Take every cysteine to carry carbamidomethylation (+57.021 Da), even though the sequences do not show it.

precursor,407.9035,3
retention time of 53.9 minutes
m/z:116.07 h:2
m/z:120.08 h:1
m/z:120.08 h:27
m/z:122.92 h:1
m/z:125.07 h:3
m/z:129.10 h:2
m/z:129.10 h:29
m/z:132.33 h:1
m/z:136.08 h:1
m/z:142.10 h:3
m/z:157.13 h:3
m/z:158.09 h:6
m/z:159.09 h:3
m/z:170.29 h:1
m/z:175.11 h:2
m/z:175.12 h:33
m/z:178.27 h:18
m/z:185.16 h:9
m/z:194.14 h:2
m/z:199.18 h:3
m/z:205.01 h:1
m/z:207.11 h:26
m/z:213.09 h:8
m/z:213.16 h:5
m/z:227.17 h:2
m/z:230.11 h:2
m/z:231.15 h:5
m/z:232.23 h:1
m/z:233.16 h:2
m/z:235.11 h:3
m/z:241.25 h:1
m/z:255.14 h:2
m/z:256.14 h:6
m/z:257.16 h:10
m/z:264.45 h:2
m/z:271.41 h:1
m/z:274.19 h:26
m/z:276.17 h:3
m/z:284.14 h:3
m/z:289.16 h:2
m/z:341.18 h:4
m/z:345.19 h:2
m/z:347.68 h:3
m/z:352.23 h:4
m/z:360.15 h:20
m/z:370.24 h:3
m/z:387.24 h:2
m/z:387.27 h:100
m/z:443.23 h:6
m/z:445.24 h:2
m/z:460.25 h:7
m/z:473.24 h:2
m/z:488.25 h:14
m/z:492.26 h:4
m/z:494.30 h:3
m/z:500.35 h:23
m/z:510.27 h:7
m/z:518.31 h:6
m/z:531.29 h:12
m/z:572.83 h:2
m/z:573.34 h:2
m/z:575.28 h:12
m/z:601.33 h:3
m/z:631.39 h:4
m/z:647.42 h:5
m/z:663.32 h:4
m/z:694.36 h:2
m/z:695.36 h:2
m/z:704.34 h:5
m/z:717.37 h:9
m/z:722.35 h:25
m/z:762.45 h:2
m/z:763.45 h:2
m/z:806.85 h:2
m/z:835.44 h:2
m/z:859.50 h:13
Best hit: SFKPDFILVR
Posterior probability: 99%
Also possible: n/a
Modifications: none | Precursor error: -2.5 ppm | Intensity explained: 71% | Bonds covered: 8 of 9 | Protein: Synapsin III (SYN3, A9CB45) | Location: 156-165
Labelled peaks: 120.08 = imm(F); 158.09 = y1-NH3; 175.12 = y1; 185.16 = LV-CO internal; 194.14 = y3^2; 199.18 = IL-CO internal; 207.11 = a2; 213.09 = PD internal; 213.16 = LV internal; 227.17 = IL internal; 235.11 = b2; 257.16 = y2-NH3; 274.19 = y2; 276.17 = FK internal; 341.18 = KPD internal; 345.19 = b3-H2O; 360.15 = PDF internal; 370.24 = y3-NH3; 387.27 = y3; 443.23 = b4-NH3; 460.25 = b4; 473.24 = PDFI internal; 488.25 = FKPD internal; 494.30 = y8^2; 500.35 = y4; 575.28 = b5; 647.42 = y5; 694.36 = a6; 704.34 = b6-H2O; 722.35 = b6; 762.45 = y6; 835.44 = b7; 859.50 = y7

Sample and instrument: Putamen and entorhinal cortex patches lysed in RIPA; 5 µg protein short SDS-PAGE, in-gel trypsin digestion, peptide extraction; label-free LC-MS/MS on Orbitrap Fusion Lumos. Sample conditions: organism: Papio (baboon). The peptides result from digestion with trypsin. Instrument and fragmentation method: Orbitrap Fusion Lumos, HCD.